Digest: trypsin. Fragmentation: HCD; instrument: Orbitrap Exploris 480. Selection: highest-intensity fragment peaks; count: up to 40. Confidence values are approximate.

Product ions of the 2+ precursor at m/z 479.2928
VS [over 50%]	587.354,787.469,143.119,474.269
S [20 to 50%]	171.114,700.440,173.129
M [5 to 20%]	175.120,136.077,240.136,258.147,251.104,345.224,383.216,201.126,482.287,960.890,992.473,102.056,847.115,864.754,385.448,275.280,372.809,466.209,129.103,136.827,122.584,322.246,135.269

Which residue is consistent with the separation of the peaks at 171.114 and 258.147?
The two peaks differ by 87.033; this matches serine (S), residue mass 87.032.

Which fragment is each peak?
immonium E (102.06) | a2 (143.12) | b2 (171.11) | int LS-CO (173.13) | y1 (175.12) | int LS (201.13) | b3-H2O (240.14) | b3 (258.15) | y3 (345.22) | y4 (474.27) | y5 (587.35) | y6 (700.44) | y7 (787.47)

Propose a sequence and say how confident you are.
GLSLLEAVR, probability 99%